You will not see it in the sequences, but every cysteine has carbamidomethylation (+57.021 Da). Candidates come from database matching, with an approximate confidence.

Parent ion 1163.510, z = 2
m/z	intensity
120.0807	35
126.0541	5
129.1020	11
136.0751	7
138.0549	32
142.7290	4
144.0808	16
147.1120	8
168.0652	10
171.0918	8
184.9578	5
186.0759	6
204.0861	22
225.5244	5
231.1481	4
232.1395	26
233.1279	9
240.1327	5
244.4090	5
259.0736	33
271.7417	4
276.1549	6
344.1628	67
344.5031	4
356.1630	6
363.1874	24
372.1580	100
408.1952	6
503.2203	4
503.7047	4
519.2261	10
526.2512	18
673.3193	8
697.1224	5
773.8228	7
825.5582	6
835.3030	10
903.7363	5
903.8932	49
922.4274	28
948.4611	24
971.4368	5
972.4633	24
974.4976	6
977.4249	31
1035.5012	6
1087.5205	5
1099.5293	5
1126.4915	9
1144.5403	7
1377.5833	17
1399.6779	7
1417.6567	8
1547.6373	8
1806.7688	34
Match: CVLFPYGGCQGN(+0.98)GNKFYSEK
Confidence: fairly high, 90%
Mods: deamidation on N12 | Formula: C103H148N26O32S2 | Monoisotopic mass: 2325.0194 Da | Explained intensity: 33% | Bond coverage: 11 of 19 | Protein match: Protein AMBP (AMBP, P02760) | Order not fixed by the main ion series: C1-L3, P5-Y6, G7-Q10, G13-K15
Annotation:
120.0807,imm F
129.1020,y1-H2O+
136.0751,imm Y
147.1120,y1+
276.1549,y2+
363.1874,y3+
526.2512,y4+
673.3193,y5+
773.8228,y14++
903.8932,y16++
972.4633,y8+
977.4249,y17++
1087.5205,y9+
1144.5403,y10+
1806.7688,y16+

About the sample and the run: The sample derives from Homo sapiens. Ion dissociation was performed by HCD.